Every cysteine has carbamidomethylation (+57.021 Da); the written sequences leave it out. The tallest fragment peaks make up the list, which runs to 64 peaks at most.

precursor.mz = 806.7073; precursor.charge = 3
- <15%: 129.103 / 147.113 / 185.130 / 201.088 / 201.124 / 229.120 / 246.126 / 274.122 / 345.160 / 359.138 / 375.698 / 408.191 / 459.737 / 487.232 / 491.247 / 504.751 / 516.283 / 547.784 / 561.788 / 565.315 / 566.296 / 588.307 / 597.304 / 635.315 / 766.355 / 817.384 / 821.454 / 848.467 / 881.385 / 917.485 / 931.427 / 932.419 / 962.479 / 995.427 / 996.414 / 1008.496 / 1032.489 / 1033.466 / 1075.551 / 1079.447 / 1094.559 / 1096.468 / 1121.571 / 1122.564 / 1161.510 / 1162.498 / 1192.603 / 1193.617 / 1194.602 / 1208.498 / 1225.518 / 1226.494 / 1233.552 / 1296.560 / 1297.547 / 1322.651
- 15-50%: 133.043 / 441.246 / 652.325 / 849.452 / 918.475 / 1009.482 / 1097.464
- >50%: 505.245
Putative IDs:
1. IN(deam)THVSPVCLAETNDNFPGGM(ox)K (prob. 85%)
2. IN(deam)THVSPVCLAETNDNFP(ox)GGMK (prob. 10%)
Modifications: deamidation on N2 and oxidation on M21
Calculated monoisotopic mass: 2417.0991 Da
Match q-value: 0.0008
Observed mass: 2417.100 Da
Stretches of unproven order: I1-N2, T3-V5, S6-P7, G19-M21
Matched peaks (top candidate):
| m/z | ion |
|---|---|
| 505.245 | y5 |
| 441.246 | y5-CH4SO |
| 1009.482 | b9 |
| 849.452 | b8 |
| 133.043 | C(cam) immonium |
| 652.325 | y6 |
| 1097.464 | y10 iso1 |
| 1096.468 | y10 |
| 995.427 | y9 |
| 1122.564 | b10 |
| 1193.617 | b11 |
| 566.296 | b5 |
| 766.355 | y7 |
| 1225.518 | y11 |
| 561.788 | b10(2+) |
| 881.385 | y8 |
| 229.120 | b2 |
| 1208.498 | y11-NH3 |
| 1296.560 | y12 |
| 201.088 | AE internal |
| 274.122 | CL internal |
| 1322.651 | b12 |
| 246.126 | CL-CO internal |
| 817.384 | y8-CH4SO |
| 408.191 | y4 |
| 931.427 | y9-CH4SO |
| 201.124 | a2 |
| 597.304 | b11(2+) |
| 345.160 | CLA internal |
| 359.138 | PGGM(ox) internal |
| 588.307 | b11-H2O(2+) |
| 1079.447 | y10-NH3 |
| 147.113 | y1 |
| 129.103 | y1-H2O |
| 635.315 | b6-H2O |
| 375.698 | b7(2+) |
| 821.454 | a8 |
| 185.130 | LA internal |

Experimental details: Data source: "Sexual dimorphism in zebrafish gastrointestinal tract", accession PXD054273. The sample originates from Danio rerio. The sample: material: gastrointestinal tract. Proteins were digested with trypsin. Run on Q Exactive HF, fragmented with HCD.